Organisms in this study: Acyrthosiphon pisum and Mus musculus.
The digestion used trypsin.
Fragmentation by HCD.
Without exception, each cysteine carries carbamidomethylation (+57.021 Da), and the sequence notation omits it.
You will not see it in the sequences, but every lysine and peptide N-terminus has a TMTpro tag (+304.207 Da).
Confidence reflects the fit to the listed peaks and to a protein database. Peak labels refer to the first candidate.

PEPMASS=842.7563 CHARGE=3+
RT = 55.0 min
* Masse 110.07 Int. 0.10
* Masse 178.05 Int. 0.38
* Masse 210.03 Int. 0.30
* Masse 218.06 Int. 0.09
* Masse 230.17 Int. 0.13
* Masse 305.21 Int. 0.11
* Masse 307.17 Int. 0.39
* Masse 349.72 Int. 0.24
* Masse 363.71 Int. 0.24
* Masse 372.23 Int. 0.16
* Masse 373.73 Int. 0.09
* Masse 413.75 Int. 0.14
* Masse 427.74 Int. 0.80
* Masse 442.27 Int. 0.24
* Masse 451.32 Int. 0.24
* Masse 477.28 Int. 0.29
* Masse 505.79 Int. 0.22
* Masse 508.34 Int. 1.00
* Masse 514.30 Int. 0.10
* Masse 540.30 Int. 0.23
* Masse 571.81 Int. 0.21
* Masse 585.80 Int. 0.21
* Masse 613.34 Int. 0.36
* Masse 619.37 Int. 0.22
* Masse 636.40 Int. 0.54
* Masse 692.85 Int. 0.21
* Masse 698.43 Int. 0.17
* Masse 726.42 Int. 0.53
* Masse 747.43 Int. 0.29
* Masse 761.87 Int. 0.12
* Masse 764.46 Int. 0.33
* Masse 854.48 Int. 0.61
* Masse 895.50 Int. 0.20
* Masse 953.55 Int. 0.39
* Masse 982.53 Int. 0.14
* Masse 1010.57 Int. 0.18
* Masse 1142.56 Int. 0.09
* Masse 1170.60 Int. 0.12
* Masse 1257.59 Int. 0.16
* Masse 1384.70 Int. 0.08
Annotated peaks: 451.32 is y1 | 508.34 is y2 | 636.40 is y3 | 764.46 is y4 | 895.50 is y5 | 982.53 is y6 | 1142.56 is y7 | 1257.59 is y8 | 442.27 is b1 | 613.34 is b3 | 307.17 is b3++ | 726.42 is b4 | 363.71 is b4++ | 854.48 is b5 | 427.74 is b5++ | 953.55 is b6 | 477.28 is b6++ | 1010.57 is b7 | 505.79 is b7++ | 1170.60 is b8 | 585.80 is b8++ | 1384.70 is b10 | 692.85 is b10++ | 619.37 is y3-NH3 | 747.43 is y4-NH3 | 698.43 is a4 | 218.06 is int(GC) | 110.07 is immonium H | 305.21 is tag ion
Possible sequences: {"HGNIQVGCVDCSMQQGK": "99%"}
Chemical formula: C91[13C]14H174N28[15N]4O33S3
Calculated monoisotopic mass: 2525.2434 Da
Intensity explained: 80%
Bond coverage: 15 of 16
From protein: DmX-like protein 1 (Dmxl1, Q6PNC0)
Location: 55-71
Observed mass: 2525.247 Da